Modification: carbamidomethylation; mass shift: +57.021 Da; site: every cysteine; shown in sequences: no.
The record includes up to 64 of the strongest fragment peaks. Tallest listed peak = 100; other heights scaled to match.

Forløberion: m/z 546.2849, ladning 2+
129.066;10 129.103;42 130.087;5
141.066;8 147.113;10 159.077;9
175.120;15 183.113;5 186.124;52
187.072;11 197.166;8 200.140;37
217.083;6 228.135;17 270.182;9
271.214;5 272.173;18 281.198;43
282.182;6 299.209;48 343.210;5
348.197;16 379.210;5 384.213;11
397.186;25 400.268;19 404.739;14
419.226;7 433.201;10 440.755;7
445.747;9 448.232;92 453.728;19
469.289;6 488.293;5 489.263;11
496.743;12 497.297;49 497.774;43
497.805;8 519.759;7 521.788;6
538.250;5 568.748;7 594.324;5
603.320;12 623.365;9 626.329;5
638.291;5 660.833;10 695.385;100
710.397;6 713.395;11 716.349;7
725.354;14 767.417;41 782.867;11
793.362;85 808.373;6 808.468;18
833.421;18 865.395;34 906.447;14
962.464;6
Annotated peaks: y1+ (175.120) | b2+ (186.124) | a3+ (271.214) | b3-H2O+ (281.198) | b3-NH3+ (282.182) | b3+ (299.209) | y6-H3PO4++ (348.197) | y6++ (397.186) | y3+ (400.268) | y7-H3PO4++ (404.739) | y7++ (453.728) | y4-H3PO4+ (469.289) | precursor-H3PO4++ (497.297) | precursor-H3PO4++ isotope (497.805) | b6-H3PO4+ (594.324) | y6-H3PO4+ (695.385) | y6+ (793.362) | y7-H3PO4+ (808.468) | y7+ (906.447)
Assignment: GKLPES(+79.97)PKR 0.99
Monoisotopic mass: 1090.5536 Da
Precursor mass error: +1.5 ppm
Intensity explained: 46%
Measured neutral mass: 1090.555 Da
Stretches of unproven order: G1-K2, P4-S6, P7-K8

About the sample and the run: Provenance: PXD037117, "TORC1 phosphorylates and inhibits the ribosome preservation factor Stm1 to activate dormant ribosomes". The study's record names Saccharomyces cerevisiae and Homo sapiens. Recorded for this sample: extract: phosphopeptides (Fe(III)-IMAC enrichment). The instrument in this experiment was Orbitrap Fusion Lumos.